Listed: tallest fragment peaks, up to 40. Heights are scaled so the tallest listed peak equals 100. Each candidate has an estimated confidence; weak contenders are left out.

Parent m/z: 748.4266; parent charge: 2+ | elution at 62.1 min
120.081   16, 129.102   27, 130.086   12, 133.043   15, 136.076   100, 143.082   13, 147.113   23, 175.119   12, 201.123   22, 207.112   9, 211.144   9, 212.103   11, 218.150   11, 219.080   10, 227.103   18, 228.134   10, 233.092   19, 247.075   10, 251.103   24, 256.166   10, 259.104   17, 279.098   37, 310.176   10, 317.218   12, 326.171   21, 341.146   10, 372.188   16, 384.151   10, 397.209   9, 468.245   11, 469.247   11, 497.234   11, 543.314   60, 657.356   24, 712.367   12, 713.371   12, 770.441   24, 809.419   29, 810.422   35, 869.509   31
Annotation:
| m/z | ion |
|---|---|
| 147.113 | y1 |
| 218.150 | y2 |
| 317.218 | y3 |
| 543.314 | y5 |
| 657.356 | y6 |
| 770.441 | y7 |
| 869.509 | y8 |
| 143.082 | b2 |
| 256.166 | b3 |
| 129.102 | y1-H2O |
| 130.086 | y1-NH3 |
| 201.123 | y2-NH3 |
| 497.234 | b6-NH3 |
| 259.104 | int. SGN |
| 326.171 | int. PEV |
| 341.146 | int. NPE |
| 372.188 | int. ISGN |
| 397.209 | int. PEVA |
Best candidate: AAISGNIVINPEVAK (very strong)
Monoisotopic mass: 1494.8406 Da; Precursor mass error: -1.3 ppm; Bond coverage: 9 of 14; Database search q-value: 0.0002; Protein match: DNA-binding response regulator (TDE_2324, Q73K95); Species: Treponema denticola; Observed mass: 1494.839 Da

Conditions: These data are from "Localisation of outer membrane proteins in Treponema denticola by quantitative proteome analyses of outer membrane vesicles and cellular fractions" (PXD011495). The analysed material came from Treponema denticola ATCC 35405. Experimental condition: strain: ATCC 35405. The peptides come from proteins digested with trypsin. Measured on Q Exactive.